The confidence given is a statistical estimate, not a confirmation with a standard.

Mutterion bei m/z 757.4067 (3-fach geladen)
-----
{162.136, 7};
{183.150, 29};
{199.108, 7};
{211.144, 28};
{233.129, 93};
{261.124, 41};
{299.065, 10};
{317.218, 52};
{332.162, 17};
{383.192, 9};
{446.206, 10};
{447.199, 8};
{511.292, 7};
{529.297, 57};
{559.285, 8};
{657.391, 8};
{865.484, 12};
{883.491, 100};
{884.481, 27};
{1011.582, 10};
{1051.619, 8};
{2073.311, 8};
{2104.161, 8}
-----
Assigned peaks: {"y3": 317.218, "y5": 529.297, "y6": 657.391, "y8": 883.491, "y9": 1011.582, "b2": 211.144, "b5": 559.285, "y8-H2O": 865.484, "a2": 183.150, "int(PY-CO)": 233.129, "int(PY)": 261.124, "int(PYA)": 332.162, "int(PN[Deamidated]GI)": 383.192, "int(PYAN)": 446.206}
Candidate peptides:
* IPYANLESGNTVKPEKPN[Deamidated]GIK (90%)
Theoretical neutral mass: 2269.1954 Da | Matched intensity: 84% | Protein match: UDP-N-acetylglucosamine diphosphorylase (SMACR_12608, A0A8S9A7S6) | Protein positions: 368-388 | Protein's organism: Sordaria macrospora

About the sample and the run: Material from Sordaria macrospora was analysed. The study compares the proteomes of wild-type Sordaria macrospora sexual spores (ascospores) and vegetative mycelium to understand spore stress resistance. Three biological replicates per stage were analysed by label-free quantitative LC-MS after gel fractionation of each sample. Sample conditions: genotype: wild type; medium: SWG medium. The proteins underwent trypsin digestion. Run on Q Exactive HF, fragmented with HCD.